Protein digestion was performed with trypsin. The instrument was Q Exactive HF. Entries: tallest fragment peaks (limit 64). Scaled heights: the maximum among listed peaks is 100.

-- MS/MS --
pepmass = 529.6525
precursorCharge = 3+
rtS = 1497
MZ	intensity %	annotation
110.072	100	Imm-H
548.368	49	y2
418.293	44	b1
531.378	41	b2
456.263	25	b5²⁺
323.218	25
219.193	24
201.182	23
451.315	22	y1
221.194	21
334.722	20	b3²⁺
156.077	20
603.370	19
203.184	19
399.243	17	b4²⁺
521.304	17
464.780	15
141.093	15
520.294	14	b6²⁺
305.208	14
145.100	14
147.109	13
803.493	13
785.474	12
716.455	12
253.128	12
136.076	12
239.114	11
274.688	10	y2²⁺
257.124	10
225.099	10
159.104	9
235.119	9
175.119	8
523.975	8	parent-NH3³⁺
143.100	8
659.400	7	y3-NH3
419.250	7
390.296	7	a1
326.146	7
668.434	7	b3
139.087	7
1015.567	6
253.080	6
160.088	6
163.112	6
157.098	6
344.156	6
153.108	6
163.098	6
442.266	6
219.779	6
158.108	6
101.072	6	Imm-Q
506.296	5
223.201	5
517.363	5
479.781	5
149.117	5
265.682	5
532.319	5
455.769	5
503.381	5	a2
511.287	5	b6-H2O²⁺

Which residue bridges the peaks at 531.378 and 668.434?
The gap is 137.056, which matches histidine (H), residue mass 137.059.

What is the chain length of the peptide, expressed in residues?
It has 8 residues.

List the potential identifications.
[+304.2054]-LLHENQPK[+304.2054] [0.99]

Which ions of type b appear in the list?
b1, b2, b3, b4, b5 and b6.